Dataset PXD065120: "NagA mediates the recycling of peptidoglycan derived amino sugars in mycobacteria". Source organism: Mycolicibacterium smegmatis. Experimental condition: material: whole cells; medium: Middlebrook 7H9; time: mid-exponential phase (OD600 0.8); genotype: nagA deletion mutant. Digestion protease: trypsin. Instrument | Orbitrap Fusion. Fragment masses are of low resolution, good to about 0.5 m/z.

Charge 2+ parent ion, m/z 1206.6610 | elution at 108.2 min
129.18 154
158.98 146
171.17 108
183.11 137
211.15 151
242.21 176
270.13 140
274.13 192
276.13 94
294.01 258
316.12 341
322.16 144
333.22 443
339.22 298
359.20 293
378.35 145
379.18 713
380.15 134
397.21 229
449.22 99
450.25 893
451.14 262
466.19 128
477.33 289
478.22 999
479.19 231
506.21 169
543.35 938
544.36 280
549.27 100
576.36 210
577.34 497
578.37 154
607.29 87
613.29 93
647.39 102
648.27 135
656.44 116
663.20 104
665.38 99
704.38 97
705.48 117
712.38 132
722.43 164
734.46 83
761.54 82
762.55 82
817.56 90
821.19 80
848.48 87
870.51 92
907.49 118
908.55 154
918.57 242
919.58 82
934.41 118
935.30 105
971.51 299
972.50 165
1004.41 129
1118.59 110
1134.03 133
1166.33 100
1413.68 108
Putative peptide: QPLGVVAGITPFNFPAM[+15.9949]IPLWK
Assignment confidence: highly likely
Elemental formula: C117H178N26O27S
Precursor error: -0.0 ppm
Intensity explained: 58%
Protein: methylmalonate-semialdehyde dehydrogenase (CoA acylating) (mmsA, I7F8Q0)
Protein positions: 139-160
Species: Mycolicibacterium smegmatis
Measured neutral mass: 2411.307 Da
Order taken from the database: Q1-L3, G4-A7, I9-N13, P15-M17, P19-L20, W21-K22
Marked peaks: 129.18 is y1-H2O+ | 158.98 is Imm-W | 316.12 is y2-NH3+ | 322.16 is b3-NH3+ | 333.22 is y2+ | 339.22 is b3+ | 379.18 is b4-NH3+ | 380.15 is b4-NH3+ isotope | 477.33 is b5-H2O+ | 478.22 is b5-NH3+ | 479.19 is b5-NH3+ isotope | 543.35 is y4+ | 544.36 is y4+ isotope | 576.36 is b6-H2O+ | 577.34 is b6-NH3+ | 578.37 is b6-NH3+ isotope | 647.39 is b7-H2O+ | 656.44 is y5+ | 665.38 is b7+ | 704.38 is b8-H2O+ | 705.48 is b8-NH3+ | 722.43 is b8+ | 817.56 is b9-H2O+ | 908.55 is a10+ | 918.57 is b10-H2O+ | 971.51 is y8+ | 972.50 is y8+ isotope | 1118.59 is y9+